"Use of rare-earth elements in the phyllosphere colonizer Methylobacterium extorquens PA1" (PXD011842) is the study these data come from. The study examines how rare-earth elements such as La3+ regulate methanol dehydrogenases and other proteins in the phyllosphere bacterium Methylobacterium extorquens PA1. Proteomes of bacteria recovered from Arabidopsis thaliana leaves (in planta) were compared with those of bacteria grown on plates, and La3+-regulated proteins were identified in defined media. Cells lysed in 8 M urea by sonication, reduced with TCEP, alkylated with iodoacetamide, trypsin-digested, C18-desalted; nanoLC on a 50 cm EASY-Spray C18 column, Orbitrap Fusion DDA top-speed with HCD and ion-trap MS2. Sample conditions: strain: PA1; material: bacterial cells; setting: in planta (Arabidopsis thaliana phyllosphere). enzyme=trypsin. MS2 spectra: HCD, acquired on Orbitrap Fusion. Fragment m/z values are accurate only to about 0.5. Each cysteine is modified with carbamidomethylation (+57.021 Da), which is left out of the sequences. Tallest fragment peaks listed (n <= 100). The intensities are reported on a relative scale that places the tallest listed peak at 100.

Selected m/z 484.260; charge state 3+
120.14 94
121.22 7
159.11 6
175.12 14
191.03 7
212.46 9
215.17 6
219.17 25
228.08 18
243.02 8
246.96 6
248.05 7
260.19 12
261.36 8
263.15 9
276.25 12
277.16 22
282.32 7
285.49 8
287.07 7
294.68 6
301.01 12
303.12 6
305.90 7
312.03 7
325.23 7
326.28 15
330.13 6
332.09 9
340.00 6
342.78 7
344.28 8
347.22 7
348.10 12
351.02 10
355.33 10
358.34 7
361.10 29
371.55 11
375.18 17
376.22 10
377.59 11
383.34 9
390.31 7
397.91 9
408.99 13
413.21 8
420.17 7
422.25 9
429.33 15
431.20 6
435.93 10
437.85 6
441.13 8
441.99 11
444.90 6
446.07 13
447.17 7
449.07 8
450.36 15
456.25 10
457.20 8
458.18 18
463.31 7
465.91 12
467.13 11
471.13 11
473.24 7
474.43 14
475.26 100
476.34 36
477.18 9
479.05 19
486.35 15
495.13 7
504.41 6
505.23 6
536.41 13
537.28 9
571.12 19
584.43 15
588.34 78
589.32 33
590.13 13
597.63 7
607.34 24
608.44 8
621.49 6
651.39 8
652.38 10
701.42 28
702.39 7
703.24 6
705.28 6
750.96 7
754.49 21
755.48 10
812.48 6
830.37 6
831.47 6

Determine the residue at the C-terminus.
It is arginine (R).

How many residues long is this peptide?
It contains 13 residues.

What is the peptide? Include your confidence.
VFAGVFEIINGER
Match confidence: high

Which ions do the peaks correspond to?
175.12 is y(1), 361.10 is y(3), 475.26 is y(4), 588.34 is y(5), 701.42 is y(6), 830.37 is y(7), 375.18 is b(4), 621.49 is b(6), 458.18 is y(4)-NH3, 456.25 is b(5)-H2O, 219.17 is a(2), 120.14 is immonium F, 476.34 is y(4) iso1, 589.32 is y(5) iso1, 702.39 is y(6) iso1

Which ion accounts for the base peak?
At m/z 475.26: y(4), corresponding to the last 4 residues (NGER), charge 1+.

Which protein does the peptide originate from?
Uncharacterized protein (BK022_10095, A0A1S1P7Y0), residues 105 to 117; number of other genes with the same peptide: 3.